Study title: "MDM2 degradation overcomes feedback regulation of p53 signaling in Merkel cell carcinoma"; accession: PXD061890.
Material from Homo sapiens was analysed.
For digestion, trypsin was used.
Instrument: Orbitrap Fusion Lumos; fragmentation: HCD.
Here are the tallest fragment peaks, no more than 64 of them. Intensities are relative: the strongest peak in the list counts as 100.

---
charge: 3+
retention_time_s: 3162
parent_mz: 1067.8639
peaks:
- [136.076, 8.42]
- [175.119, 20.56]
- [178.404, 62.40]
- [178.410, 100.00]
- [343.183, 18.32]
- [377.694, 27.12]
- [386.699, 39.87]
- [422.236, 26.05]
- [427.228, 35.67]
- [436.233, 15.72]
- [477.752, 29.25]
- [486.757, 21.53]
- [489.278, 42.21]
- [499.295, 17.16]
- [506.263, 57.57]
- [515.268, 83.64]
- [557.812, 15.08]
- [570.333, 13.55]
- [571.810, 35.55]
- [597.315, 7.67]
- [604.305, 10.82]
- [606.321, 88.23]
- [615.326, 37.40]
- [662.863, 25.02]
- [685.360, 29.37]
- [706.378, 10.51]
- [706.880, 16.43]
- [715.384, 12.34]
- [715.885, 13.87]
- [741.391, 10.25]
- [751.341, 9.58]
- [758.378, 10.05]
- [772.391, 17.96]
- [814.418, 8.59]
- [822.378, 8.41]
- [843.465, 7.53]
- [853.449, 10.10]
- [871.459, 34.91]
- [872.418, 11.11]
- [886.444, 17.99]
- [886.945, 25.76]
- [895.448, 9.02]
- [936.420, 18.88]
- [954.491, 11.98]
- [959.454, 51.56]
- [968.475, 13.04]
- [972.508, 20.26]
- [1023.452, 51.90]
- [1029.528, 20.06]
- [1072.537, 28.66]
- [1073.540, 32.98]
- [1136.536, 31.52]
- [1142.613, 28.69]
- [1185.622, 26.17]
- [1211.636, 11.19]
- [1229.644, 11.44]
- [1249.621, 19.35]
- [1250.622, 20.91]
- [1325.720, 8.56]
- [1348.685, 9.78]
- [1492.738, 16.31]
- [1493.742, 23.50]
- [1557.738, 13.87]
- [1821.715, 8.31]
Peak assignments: 175.119 (y1) | 489.278 (y4) | 604.305 (y5) | 751.341 (y6) | 822.378 (y7) | 936.420 (y8) | 1023.452 (y9) | 1136.536 (y10) | 1249.621 (y11) | 499.295 (b2) | 570.333 (b3) | 685.360 (b4) | 343.183 (b4²⁺) | 772.391 (b5) | 386.699 (b5²⁺) | 871.459 (b6) | 436.233 (b6²⁺) | 972.508 (b7) | 486.757 (b7²⁺) | 1029.528 (b8) | 515.268 (b8²⁺) | 1142.613 (b9) | 571.810 (b9²⁺) | 1229.644 (b10) | 615.326 (b10²⁺) | 715.384 (b12²⁺) | 895.448 (b16²⁺) | 758.378 (y7-CH4SO) | 872.418 (y8-CH4SO) | 959.454 (y9-CH4SO) | 1072.537 (y10-CH4SO) | 1185.622 (y11-CH4SO) | 1348.685 (y12-CH4SO) | 1492.738 (y14-CH4SO) | 377.694 (b5-H2O²⁺) | 853.449 (b6-H2O) | 427.228 (b6-H2O²⁺) | 954.491 (b7-H2O) | 477.752 (b7-H2O²⁺) | 506.263 (b8-H2O²⁺) | 1211.636 (b10-H2O) | 606.321 (b10-H2O²⁺) | 662.863 (b11-H2O²⁺) | 706.378 (b12-H2O²⁺) | 814.418 (b14-H2O²⁺) | 886.444 (b16-H2O²⁺) | 843.465 (a6) | 136.076 (immonium Y) | 706.880 (b12-H2O²⁺ iso1) | 715.885 (b12²⁺ iso1) | 886.945 (b16-H2O²⁺ iso1) | 1073.540 (y10-CH4SO iso1) | 1250.622 (y11 iso1) | 1493.742 (y14-CH4SO iso1)
Possible identities:
1. [+304.2071]-GHADSVTGLSLSSEGSYLLSNAM[+15.9949]DNTVR	almost certain
PTMs: a TMTpro tag on the N-terminus and oxidation on M23; Theoretical neutral mass: 3200.5580 Da; Intensity explained: 83%; Cleavages seen: 20 of 27; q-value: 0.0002